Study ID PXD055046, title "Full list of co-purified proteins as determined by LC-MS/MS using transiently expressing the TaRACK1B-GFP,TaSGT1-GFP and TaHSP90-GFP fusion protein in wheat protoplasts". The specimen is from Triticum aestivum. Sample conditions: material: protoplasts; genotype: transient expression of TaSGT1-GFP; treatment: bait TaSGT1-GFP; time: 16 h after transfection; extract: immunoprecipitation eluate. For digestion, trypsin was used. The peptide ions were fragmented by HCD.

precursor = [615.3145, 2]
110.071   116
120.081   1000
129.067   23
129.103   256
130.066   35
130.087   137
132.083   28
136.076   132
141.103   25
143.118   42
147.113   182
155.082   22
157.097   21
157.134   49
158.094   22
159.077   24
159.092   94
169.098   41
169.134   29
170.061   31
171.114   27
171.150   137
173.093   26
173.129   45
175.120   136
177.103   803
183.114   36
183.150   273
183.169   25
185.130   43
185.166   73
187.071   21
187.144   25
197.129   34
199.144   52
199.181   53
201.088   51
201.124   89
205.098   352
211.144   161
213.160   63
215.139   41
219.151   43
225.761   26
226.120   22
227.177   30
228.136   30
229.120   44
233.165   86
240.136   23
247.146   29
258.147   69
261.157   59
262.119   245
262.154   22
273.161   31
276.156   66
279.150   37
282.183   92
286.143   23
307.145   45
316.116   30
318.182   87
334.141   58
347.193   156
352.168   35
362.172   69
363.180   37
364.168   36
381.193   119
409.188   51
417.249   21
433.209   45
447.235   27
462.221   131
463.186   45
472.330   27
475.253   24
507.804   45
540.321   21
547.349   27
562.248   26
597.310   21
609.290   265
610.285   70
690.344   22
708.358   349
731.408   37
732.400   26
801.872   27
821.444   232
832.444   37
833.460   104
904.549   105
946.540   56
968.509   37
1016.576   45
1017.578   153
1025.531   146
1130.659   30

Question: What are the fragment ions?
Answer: 120.081 [imm. F] | 177.103 [a2] | 205.098 [b2] | 708.358 [y6] | 609.290 [y5] | 129.103 [y1-H2O] | 262.119 [b3] | 821.444 [y7] | 147.113 [y1] | 347.193 [y3] | 1025.531 [y9] | 130.087 [y1-NH3] | 462.221 [y4] | 381.193 [a4] | 318.182 [internal-GFI] | 185.166 [internal-IV-CO] | 362.172 [internal-VFD] | 258.147 [y2-H2O] | 276.156 [y2] | 213.160 [internal-IV] | 334.141 [internal-FDA] | 201.088 [internal-AE] | 409.188 [b4] | 463.186 [internal-FDAE] | 433.209 [internal-VFDA] | 219.151 [internal-VF-CO] | 968.509 [y8] | 352.168 [internal-FGF] | 316.116 [internal-DAE] | 247.146 [internal-VF] | 173.093 [internal-AE-CO] | 475.253 [internal-IVFD] | 159.077 [internal-DA-CO] | 690.344 [y6-H2O] | 187.071 [internal-DA] | 417.249 [internal-GFIV]

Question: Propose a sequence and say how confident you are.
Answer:
  GFGFIVFDAEK, 99%

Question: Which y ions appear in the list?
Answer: y1, y2, y3, y4, y5, y6, y7, y8 and y9.

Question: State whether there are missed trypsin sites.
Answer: Zero missed sites.

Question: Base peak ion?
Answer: At m/z 120.081 the ion is imm. F, which denotes the immonium ion of phenylalanine.

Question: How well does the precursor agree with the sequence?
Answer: The error is +1.3 ppm, given a calculated m/z of 615.3137.